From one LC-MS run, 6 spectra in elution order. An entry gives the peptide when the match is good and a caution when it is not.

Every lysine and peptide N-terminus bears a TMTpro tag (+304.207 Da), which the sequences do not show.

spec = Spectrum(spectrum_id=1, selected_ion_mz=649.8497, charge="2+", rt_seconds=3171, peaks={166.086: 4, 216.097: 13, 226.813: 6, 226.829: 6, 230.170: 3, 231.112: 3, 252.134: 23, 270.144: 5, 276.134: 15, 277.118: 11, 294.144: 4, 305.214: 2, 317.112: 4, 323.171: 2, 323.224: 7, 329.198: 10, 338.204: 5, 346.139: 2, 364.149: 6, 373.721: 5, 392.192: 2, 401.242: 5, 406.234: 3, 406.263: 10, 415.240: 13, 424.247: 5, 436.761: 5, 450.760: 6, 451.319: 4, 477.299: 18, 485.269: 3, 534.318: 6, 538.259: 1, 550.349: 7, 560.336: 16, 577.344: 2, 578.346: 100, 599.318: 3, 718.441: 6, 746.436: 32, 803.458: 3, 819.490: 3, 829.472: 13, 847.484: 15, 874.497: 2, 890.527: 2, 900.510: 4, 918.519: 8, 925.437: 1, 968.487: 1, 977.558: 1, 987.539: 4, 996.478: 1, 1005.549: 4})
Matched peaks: y1 at 166.086, y2 at 294.144, b1 at 406.263, b2 at 477.299, b3 at 578.346, b5 at 746.436, b6 at 847.484, b7 at 918.519, b8 at 1005.549, y2-H2O at 276.134, y2-NH3 at 277.118, y3-NH3 at 364.149, b3-H2O at 560.336, b6-H2O at 829.472, b7-H2O at 900.510, b8-H2O at 987.539, a3 at 550.349, a5 at 718.441, a6 at 819.490, a7 at 890.527, a8 at 977.558, int. SQ at 216.097, int. ATP-H2O at 252.134, int. ATP at 270.144, whole tag at 305.214
Top candidate: TATPATASQF (99%)
Formula: C51[13C]7H92N12[15N]2O19 | Calculated monoisotopic mass: 1297.6839 Da | Order not fixed by the main ion series: P4-A5

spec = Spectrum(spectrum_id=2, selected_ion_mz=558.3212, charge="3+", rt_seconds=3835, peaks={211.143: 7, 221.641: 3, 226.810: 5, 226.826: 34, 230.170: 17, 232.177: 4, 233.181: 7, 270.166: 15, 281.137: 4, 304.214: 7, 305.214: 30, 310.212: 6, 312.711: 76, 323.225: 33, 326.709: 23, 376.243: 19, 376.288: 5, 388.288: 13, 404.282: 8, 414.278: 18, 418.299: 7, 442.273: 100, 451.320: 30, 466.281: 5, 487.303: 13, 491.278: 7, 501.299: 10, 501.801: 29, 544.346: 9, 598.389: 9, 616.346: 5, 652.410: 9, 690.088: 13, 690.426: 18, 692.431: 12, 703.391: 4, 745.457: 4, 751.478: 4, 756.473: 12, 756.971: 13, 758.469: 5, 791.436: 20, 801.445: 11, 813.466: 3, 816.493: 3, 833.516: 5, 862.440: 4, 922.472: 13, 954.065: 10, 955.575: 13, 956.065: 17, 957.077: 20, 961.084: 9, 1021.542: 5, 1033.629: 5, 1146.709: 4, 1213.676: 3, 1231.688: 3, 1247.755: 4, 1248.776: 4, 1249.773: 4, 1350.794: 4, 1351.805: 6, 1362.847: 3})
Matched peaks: y1 at 451.320, y4 at 791.436, y5 at 922.472, y6 at 1021.542, y8 at 1231.688, y8 2+ at 616.346, b1 at 442.273, b1 2+ at 221.641, b2 2+ at 270.166, b3 at 652.410, b3 2+ at 326.709, b4 at 751.478, b4 2+ at 376.243, a1 at 414.278, int. PLV at 310.212, whole tag at 305.214
Top candidate: HPLVMGN(-17.03)WK (65%)

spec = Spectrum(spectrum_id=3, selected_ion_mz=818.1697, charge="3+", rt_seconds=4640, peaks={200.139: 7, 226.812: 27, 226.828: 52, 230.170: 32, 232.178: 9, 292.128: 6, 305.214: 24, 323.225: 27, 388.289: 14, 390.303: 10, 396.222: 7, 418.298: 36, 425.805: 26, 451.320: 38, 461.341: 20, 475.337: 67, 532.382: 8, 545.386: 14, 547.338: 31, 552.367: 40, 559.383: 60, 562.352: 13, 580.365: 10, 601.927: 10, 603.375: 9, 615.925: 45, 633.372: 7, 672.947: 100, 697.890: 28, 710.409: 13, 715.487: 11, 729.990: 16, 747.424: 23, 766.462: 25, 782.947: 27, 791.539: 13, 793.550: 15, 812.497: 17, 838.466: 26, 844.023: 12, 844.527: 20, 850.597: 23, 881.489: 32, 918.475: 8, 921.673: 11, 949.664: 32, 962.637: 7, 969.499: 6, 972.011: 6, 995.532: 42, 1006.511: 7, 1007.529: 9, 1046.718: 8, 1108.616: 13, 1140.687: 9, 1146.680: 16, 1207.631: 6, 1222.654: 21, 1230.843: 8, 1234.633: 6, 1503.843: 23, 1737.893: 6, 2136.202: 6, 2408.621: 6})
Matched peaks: y1 at 451.320, y2 at 552.367, y4 at 766.462, y5 at 881.489, y6 at 995.532, y7 at 1108.616, y8 at 1222.654, y11 at 1503.843, b1 at 418.298, b2 at 850.597, b2 2+ at 425.805, b3 at 949.664, b3 2+ at 475.337, b4 at 1046.718, b5 2+ at 559.383, b6 at 1230.843, b6 2+ at 615.925, b7 2+ at 672.947, b10 2+ at 844.023, a1 at 390.303, a3 at 921.673, parent-NH3 3+ at 812.497, int. PAIN at 396.222, whole tag at 305.214, b10 2+ iso1 at 844.527
Top candidate: LKVPAININDS(+27.99)VTK (75%); or LKVPAININDSVT(+27.99)K (15%)
Same sequence; the site is what is uncertain.

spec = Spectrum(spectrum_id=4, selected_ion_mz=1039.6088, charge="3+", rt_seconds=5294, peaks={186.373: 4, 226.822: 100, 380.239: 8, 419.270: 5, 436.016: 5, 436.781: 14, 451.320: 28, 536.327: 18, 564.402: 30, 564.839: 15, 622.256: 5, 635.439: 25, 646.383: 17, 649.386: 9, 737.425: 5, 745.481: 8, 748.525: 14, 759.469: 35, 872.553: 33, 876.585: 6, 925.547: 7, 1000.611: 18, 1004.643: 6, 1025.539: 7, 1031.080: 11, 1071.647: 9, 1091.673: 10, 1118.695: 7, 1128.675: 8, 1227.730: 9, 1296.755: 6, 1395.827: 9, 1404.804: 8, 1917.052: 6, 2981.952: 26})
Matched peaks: y1 at 451.320, y2 at 564.402, y3 at 635.439, y4 at 748.525, y5 at 876.585, y6 at 1004.643, y7 at 1091.673, y10 at 1404.804, b3 at 646.383, b4 at 759.469, b5 at 872.553, b6 at 1000.611, b7 at 1071.647, b8 at 1128.675, b9 at 1227.730, b10-H2O at 1296.755, b11-H2O at 1395.827
Top candidate: NNILLQAGVSVLGQANQSQQLALK at M+1 (99%)
Formula: C124[13C]14H237N35[15N]4O41 | Calculated monoisotopic mass: 3114.8010 Da | Order not fixed by the main ion series: N1-I3, S10-Q14, A15-Q17

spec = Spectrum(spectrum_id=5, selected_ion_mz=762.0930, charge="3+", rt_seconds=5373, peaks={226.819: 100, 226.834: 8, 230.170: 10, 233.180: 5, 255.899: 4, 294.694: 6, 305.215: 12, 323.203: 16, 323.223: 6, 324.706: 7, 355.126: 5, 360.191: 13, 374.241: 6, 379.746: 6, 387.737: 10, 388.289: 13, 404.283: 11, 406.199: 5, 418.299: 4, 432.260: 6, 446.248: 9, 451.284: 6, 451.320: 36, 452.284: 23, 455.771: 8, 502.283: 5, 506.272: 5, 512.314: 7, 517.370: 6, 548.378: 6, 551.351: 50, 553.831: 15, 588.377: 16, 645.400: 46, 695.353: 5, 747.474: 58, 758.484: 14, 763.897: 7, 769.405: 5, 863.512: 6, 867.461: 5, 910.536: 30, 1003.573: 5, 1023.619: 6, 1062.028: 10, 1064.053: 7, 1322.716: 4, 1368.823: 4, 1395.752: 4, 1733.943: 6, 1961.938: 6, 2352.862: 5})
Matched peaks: y1 at 451.320, y2 at 588.377, y2 2+ at 294.694, y3 at 645.400, y3 2+ at 323.203, y4 at 758.484, y4 2+ at 379.746, y6 at 1003.573, y6 2+ at 502.283, y10 2+ at 769.405, y12 2+ at 867.461, b1 at 452.284, b2 at 551.351, b4 at 747.474, b5 at 910.536, b6 at 1023.619, b9 at 1395.752, int. PVY at 360.191, int. YIT(+27.99) at 406.199, whole tag at 305.215
Top candidate: FVPVYIT(+27.99)ENMIGHK (90%)
Formula: C94[13C]14H168N20[15N]4O27S | Calculated monoisotopic mass: 2283.2583 Da | Order not fixed by the main ion series: P3-V4, T7-E8

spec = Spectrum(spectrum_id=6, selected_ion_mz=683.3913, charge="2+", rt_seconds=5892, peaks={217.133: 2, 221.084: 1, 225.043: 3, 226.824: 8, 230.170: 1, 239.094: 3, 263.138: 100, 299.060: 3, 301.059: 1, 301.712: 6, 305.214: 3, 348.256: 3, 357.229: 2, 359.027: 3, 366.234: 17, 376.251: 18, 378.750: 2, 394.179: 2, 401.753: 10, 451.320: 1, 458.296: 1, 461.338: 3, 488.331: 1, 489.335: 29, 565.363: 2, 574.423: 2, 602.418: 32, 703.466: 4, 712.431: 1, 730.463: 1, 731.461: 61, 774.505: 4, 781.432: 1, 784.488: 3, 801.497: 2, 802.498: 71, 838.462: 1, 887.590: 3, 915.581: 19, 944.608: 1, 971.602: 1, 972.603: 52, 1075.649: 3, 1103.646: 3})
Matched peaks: y2 at 263.138, y3 at 394.179, b1 at 376.251, b2 at 489.335, b3 at 602.418, b4 at 731.461, b5 at 802.498, b6 at 915.581, b7 at 972.603, b8 at 1103.646, b5-H2O at 784.488, a1 at 348.256, a2 at 461.338, a3 at 574.423, a4 at 703.466, a5 at 774.505, a6 at 887.590, a7 at 944.608, a8 at 1075.649, whole tag at 305.214
Top candidate: ALLEALGMPF (99%)
Formula: C58[13C]7H105N11[15N]2O16S | Calculated monoisotopic mass: 1364.7698 Da | Order not fixed by the main ion series: P9-F10

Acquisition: Proteolysis was carried out with trypsin. What were the spectra measured on? Orbitrap Fusion Lumos.